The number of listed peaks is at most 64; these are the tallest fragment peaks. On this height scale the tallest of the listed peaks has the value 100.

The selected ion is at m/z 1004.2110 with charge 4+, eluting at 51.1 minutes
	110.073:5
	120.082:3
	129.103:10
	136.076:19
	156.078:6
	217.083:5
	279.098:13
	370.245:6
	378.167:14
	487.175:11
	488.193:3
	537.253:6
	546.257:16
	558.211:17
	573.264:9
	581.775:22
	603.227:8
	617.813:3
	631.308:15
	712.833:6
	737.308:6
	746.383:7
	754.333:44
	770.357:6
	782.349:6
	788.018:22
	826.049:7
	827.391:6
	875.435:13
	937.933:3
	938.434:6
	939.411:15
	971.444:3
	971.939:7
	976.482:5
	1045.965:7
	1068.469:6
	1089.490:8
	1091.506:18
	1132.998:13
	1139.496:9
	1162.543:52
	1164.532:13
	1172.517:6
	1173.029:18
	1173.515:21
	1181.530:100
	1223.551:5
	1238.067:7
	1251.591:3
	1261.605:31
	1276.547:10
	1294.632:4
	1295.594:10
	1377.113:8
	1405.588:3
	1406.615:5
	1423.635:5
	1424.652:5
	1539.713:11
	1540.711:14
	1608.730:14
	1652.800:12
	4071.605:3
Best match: KLQDNFETDAVYDLPSSSEDQLLEHAEGQPVAC[Carbamidomethyl]NGH
Estimated probability: 99%
Modified residues: carbamidomethylation on C33
Formula: C170H257N47O64S
Error: +3.2 ppm
Intensity explained: 85%
Cleavages seen: 23 of 35
Protein's organism: Homo sapiens
Residues whose order the peaks leave open: K1-Q3, D4-F6, S18-E19, D20-L23, G28-Q29, P30-V31, C33-G35
Assigned peaks:
* 110.073 = imm H
* 120.082 = imm F
* 136.076 = imm Y
* 156.078 = y1
* 217.083 = int. TD
* 279.098 = int. YD
* 370.245 = b3
* 378.167 = int. FET
* 487.175 = y4
* 537.253 = b9-H2O++
* 546.257 = b9++
* 558.211 = y5
* 573.264 = b10-NH3++
* 581.775 = b10++
* 603.227 = int. PSSSED
* 631.308 = b11++
* 712.833 = b12++
* 737.308 = y7-NH3
* 746.383 = b6
* 754.333 = y7
* 770.357 = b13++
* 788.018 = y22+++
* 875.435 = b7
* 937.933 = y17++
* 938.434 = y17++ isotope
* 939.411 = y9
* 976.482 = b8
* 1045.965 = y19++
* 1068.469 = y10
* 1089.490 = y20++
* 1091.506 = b9
* 1132.998 = y21++
* 1139.496 = y11
* 1162.543 = b10
* 1172.517 = y22-H2O++
* 1173.029 = y22-NH3++
* 1181.530 = y22++
* 1238.067 = y23++
* 1261.605 = b11
* 1276.547 = y12
* 1295.594 = y24++
* 1377.113 = y25++
* 1405.588 = y13
* 1424.652 = b12
* 1539.713 = b13
* 1540.711 = b13 isotope
* 1652.800 = b14

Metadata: organism=Homo sapiens. Fragmentation mode: HCD.